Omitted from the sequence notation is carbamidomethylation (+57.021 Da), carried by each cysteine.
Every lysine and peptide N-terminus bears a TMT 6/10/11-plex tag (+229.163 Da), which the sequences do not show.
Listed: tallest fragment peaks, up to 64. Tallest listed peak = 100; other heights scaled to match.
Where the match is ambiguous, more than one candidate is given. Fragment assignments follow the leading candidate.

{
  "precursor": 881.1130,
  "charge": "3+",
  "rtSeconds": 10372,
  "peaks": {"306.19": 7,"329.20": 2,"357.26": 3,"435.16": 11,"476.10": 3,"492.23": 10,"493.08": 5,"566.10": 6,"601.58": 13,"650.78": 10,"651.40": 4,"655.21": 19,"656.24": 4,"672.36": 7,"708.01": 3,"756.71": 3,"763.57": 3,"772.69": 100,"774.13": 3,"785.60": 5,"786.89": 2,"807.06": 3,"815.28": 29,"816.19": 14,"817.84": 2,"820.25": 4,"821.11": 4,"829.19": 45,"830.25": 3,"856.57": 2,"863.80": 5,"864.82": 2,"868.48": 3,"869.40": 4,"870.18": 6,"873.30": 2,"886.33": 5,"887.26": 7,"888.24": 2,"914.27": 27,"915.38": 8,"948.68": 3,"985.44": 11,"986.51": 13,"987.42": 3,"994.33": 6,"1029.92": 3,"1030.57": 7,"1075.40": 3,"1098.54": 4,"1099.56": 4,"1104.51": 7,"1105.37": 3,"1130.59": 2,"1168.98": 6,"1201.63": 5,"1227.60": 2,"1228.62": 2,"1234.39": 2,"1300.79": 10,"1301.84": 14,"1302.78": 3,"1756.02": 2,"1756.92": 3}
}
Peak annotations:
306.19	y2 +MR
435.16	y3 +E
492.23	y4 +G
655.21	y5 +Y
815.28	y6 +C
886.33	y7 +A
985.44	y8 +V
1098.54	y9 +L
1227.60	y10 +E
329.20	b1 +V
672.36	b4 +FPV
785.60	b5 +L
1130.59	b8 +TDE
1201.63	b9 +A
601.58	b9++
1300.79	b10 +V
650.78	b10++
708.01	b11++ +N
772.69	b12++ +E
829.19	b13++ +L
1756.02	b14 +V
914.27	b15++ +A
868.48	b6-H2O
763.57	b12-H2O++
493.08	y4 13C
656.24	y5 13C
816.19	y6 13C
1228.62	y10 13C
1756.92	b14 13C
Proposed sequence: VFPVLTDEAVNELVACYGEMR (99%)
Molecular formula: C114[13C]4H186N27[15N]O36S2 | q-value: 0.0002 | Neutral mass: 2640.317 Da

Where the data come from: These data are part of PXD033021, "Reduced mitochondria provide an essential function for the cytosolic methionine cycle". Biological source: Paratrimastix pyriformis. Sample details: material: cells; tmt channels: differential centrifugation subcellular fractions (LOPIT). The digestion used trypsin. Mass spectrometer: Orbitrap Fusion. Fragmentation method: CID. Fragment tolerance: 0.5 m/z.